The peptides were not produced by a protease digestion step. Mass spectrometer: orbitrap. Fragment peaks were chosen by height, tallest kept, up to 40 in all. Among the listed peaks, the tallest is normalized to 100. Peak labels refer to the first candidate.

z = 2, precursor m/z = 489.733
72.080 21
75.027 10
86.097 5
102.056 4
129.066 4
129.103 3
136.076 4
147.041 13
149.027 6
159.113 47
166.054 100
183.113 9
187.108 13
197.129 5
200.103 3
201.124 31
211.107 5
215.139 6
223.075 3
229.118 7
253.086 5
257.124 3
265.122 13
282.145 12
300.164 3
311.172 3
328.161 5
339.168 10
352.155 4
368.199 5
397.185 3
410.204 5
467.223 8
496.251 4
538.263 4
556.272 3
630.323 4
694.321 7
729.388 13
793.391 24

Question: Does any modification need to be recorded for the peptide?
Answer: Yes. What should be reported: oxidation on M11.

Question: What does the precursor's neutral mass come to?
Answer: 977.451 Da [(m/z − 1.00728) × 2].

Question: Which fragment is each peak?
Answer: 166.05 is y1 +M[Oxidation], 265.12 is y2 +V, 352.16 is y3 +S, 229.12 is b2 +EV, 556.27 is b7, 211.11 is b2-H2O, 282.15 is b3-H2O, 339.17 is b4-H2O, 410.20 is b5-H2O, 467.22 is b6-H2O, 538.26 is b7-H2O, 102.06 is a1, 201.12 is a2, 129.07 is int. AG, 159.11 is int. SV-CO, 187.11 is int. SV, 200.10 is int. AGA, 257.12 is int. AGAG, 72.08 is V immonium

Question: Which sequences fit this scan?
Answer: {"EVAGAGAASVM[Oxidation]": 0.99}